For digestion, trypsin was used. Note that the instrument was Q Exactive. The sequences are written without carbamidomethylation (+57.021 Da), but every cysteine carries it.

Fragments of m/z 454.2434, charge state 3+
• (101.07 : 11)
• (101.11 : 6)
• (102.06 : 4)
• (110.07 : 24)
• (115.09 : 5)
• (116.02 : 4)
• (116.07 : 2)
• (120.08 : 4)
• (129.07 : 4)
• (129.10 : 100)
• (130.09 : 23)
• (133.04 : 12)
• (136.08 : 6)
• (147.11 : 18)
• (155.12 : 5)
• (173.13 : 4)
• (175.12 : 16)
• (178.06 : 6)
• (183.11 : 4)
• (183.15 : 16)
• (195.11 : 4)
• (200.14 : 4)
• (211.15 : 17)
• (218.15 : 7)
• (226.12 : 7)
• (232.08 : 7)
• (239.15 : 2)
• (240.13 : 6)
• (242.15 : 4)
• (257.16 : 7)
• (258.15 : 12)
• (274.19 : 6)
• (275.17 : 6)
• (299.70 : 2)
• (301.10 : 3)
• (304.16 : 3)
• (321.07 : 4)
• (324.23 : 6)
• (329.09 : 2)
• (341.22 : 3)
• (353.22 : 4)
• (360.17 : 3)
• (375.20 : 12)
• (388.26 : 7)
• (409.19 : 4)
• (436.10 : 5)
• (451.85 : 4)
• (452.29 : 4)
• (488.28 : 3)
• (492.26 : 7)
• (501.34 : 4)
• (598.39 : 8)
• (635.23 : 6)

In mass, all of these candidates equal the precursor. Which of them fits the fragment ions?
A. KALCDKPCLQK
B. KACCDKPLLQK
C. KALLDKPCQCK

Answer: B
How many b and y ions does each candidate match? 4 for A, 9 for B and 2 for C.

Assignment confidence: 0.99
Identified fragments: 129.10 y1-H2O, 130.09 y1-NH3, 147.11 y1, 258.15 y2-NH3, 133.04 C(cam) immonium, 101.07 Q immonium, 598.39 y5, 257.16 y2-H2O, 388.26 y3, 635.23 b5, 324.23 internal PLL, 275.17 y2, 101.11 a1, 436.10 internal CCD, 200.14 b2, 501.34 y4, 183.11 b2-NH3, 452.29 internal PLLQ, 360.17 b3, 299.70 y5 2+